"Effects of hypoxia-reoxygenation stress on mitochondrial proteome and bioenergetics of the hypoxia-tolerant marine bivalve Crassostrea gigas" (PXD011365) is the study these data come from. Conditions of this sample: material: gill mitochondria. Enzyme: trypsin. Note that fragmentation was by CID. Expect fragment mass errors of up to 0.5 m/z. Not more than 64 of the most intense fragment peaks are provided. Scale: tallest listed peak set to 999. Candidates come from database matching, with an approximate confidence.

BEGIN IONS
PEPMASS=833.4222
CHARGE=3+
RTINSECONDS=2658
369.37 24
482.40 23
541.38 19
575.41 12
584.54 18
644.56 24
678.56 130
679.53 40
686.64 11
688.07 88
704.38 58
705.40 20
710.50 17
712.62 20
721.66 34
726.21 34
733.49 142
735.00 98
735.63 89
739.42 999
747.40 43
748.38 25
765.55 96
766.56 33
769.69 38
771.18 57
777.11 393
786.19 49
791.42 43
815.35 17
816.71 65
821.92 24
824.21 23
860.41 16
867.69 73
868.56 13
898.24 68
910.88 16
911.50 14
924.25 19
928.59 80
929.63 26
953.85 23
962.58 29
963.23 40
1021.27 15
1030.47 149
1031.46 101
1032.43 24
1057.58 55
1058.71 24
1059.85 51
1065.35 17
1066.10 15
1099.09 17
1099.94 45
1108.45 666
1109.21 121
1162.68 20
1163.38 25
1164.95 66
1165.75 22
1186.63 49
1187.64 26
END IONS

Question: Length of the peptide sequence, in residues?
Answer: Length: 22 residues.

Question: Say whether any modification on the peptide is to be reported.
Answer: No, nothing to report.

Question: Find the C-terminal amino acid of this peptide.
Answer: R (arginine).

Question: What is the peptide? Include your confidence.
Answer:
* AVLPGHEYYPGKEEYSPVIGHR 0.99

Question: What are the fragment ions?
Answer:
369.37	y3
482.40	y4
678.56	y6
765.55	y7
928.59	y8
1057.58	y9
1186.63	y10
735.00	y13^2+
816.71	y14^2+
898.24	y15^2+
962.58	y16^2+
688.07	y17^3+
1059.85	y18^2+
1108.45	y19^2+
739.42	y19^3+
704.38	b7
1030.47	b9
721.66	b13^2+
786.19	b14^2+
1162.68	b21^2+
747.40	y7-H2O
733.49	y19-H2O^3+ or y19-NH3^3+
777.11	y20^3+ or b14-H2O^2+
679.53	y6 M+1
705.40	b7 M+1
748.38	y7-H2O M+1
766.56	y7 M+1
929.63	y8 M+1
1031.46	b9 M+1
1058.71	y9 M+1
1187.64	y10 M+1